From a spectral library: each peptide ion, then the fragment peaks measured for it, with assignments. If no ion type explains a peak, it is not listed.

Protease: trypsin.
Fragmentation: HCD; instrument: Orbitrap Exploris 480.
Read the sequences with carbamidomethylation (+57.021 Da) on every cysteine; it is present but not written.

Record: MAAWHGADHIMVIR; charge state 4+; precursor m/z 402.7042
110.071	30	immonium H
158.093	3	y1-NH3
159.092	15	immonium W
175.090	2	a2
175.119	20	y1
271.176	5	y2-NH3
288.203	100	y2
295.166	2	y7+++
381.152	2	HGAD internal
387.271	3	y3
506.275	5	y9++
518.311	13	y4
574.801	6	y10++
631.396	5	y5
768.455	2	y6
1011.541	2	y9
Estimated confidence: 99%